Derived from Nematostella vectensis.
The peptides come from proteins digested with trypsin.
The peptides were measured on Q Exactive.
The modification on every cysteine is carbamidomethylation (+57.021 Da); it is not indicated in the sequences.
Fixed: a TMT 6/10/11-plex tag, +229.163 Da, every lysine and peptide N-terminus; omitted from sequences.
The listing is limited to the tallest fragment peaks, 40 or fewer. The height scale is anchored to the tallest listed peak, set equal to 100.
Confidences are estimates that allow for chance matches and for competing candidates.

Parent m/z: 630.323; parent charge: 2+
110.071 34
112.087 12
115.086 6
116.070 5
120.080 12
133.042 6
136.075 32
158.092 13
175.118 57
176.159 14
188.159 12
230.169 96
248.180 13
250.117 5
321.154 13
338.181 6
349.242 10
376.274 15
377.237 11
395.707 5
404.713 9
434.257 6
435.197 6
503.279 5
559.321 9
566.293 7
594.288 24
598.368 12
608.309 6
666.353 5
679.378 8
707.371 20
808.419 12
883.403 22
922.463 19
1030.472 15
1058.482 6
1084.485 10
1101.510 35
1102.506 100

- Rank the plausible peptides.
  FGCLTNYR
P(correct): 0.99

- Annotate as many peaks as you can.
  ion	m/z
Imm-R-NH3	112.087
Imm-F	120.080
Imm-C(cam)	133.042
Imm-Y	136.075
y1-NH3	158.092
y1	175.118
whole tag	230.169
y2-NH3	321.154
y2	338.181
a1	349.242
b1	377.237
b2	434.257
y3-NH3	435.197
a3	566.293
b3	594.288
y5	666.353
a4	679.378
b4	707.371
b5	808.419
y7	883.403
b6	922.463

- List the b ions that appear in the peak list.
  b1, b2, b3, b4, b5 and b6.

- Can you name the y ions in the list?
  y1, y2, y5 and y7.

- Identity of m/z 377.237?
  What appears at m/z 377.237 is b1, namely the first residue (F), charge 1+.